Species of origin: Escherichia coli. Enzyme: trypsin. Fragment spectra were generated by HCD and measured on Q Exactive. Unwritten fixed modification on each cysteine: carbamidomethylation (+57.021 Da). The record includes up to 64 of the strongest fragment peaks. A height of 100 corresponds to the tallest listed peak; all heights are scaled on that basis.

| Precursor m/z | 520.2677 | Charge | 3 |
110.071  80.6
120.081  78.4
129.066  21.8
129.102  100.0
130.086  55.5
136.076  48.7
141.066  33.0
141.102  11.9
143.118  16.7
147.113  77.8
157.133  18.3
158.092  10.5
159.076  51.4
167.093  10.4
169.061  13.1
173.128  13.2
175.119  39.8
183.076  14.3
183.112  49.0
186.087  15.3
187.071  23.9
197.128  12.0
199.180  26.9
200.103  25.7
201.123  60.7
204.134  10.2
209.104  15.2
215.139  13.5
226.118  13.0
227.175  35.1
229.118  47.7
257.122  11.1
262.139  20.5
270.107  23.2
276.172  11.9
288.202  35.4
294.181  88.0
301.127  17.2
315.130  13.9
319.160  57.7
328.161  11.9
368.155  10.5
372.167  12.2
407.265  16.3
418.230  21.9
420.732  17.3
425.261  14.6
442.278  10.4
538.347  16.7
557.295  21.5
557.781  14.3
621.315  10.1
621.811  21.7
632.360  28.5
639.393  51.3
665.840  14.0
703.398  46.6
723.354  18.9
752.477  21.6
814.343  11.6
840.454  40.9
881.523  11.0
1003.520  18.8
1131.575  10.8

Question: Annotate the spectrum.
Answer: [(147.113, "y1 +K"), (262.139, "y2 +D"), (319.160, "y3 +G"), (418.230, "y4 +V"), (632.360, "y6 +LT"), (703.398, "y7 +A"), (840.454, "y8 +H"), (420.732, "y8++"), (1003.520, "y9 +Y"), (1131.575, "y10 +Q"), (665.840, "y12++ +AQ"), (723.354, "y13++ +D"), (229.118, "b2 +LD"), (129.102, "y1-H2O"), (130.086, "y1-NH3"), (557.781, "y10-NH3++"), (621.315, "y11-H2O++"), (621.811, "y11-NH3++"), (201.123, "a2"), (159.076, "internal-DA-CO"), (187.071, "internal-DA"), (197.128, "internal-LT-H2O"), (200.103, "internal-AQ"), (209.104, "internal-HA"), (215.139, "internal-LT"), (257.122, "internal-QQ"), (301.127, "internal-YH"), (315.130, "internal-DAQ"), (328.161, "internal-AQQ"), (372.167, "internal-YHA"), (110.071, "Imm-H"), (136.076, "Imm-Y")]

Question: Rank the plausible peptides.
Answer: LDAQQYHALTVGDK, 99%

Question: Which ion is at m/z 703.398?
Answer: m/z 703.398 is y7: the last 7 residues (ALTVGDK), charge 1+.